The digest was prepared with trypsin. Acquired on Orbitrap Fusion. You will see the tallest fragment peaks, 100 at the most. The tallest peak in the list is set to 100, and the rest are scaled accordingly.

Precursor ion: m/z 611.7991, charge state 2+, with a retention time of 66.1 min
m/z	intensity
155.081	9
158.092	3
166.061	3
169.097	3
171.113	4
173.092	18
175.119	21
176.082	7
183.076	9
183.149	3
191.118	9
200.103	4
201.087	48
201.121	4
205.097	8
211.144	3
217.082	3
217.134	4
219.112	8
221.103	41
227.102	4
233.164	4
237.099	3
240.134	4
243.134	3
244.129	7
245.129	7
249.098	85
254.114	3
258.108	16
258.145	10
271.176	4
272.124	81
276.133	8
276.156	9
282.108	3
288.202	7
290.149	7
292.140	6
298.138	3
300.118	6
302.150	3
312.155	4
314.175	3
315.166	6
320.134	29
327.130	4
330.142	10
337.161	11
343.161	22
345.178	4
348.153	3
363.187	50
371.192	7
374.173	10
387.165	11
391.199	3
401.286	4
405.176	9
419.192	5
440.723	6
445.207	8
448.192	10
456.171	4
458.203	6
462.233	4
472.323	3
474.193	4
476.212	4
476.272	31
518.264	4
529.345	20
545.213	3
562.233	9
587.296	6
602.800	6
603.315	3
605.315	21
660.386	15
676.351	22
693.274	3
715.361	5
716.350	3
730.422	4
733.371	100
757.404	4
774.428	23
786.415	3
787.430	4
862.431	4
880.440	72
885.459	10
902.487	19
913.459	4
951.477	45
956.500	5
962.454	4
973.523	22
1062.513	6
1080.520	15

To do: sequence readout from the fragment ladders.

Precursor neutral mass is 1221.584 Da (m/z 611.7991, charge state 2+).

y ladder as read from the C-terminus, with water plus a proton (19.018) as the base:
y2 276.156: +257.138 = a gap that could be E + K, or R + T
y3 363.187: +87.031 = S
y4 476.272: +113.085 = L/I
y5 605.315: +129.043 = E
y6 676.351: +71.036 = A
y7 733.371: +57.020 = G
y8 880.440: +147.069 = F
y9 951.477: +71.037 = A
y10 1080.520: +129.043 = E
Delta (MH+ - last y): 142.07 = possibly A + A

In the b series, reading runs from the N-terminus and begins at a proton (1.007):
b 272.124: +271.117 = a gap that could be D + R
b 343.161: +71.037 = A

What the steps support is (142.07 Da)EAFGAELS(257.138 Da); they leave the rest open. Mass does not tell L from I, so L stands for either.

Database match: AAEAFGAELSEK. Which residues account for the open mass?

AA weighs 142.074, for the gap of 142.07.
EK weighs 257.138, for the gap of 257.138.
The whole peptide comes to 1221.588 Da, against 1221.584 measured.

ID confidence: 0.99
Fragment ions: 173.092 -> int AE-CO | 183.076 -> int AE-H2O | 191.118 -> int AF-CO | 201.087 -> int AE | 201.121 -> int LS | 205.097 -> int FG | 217.082 -> int SE | 219.112 -> int AF | 243.134 -> int EL | 244.129 -> a3 | 254.114 -> b3-H2O | 258.108 -> int GAE | 258.145 -> y2-H2O | 272.124 -> b3 | 276.133 -> int AFG | 276.156 -> y2 | 315.166 -> a4 | 330.142 -> int EAF-H2O | 343.161 -> b4 | 345.178 -> y3-H2O | 348.153 -> int EAF | 363.187 -> y3 | 371.192 -> int GAEL | 405.176 -> int EAFG | 419.192 -> int AEAF | 440.723 -> y8^2+ | 476.272 -> y4 | 602.800 -> parent-H2O^2+ | 605.315 -> y5 | 676.351 -> y6 | 715.361 -> y7-H2O | 716.350 -> y7-NH3 | 733.371 -> y7 | 862.431 -> y8-H2O | 880.440 -> y8 | 951.477 -> y9 | 1062.513 -> y10-H2O | 1080.520 -> y10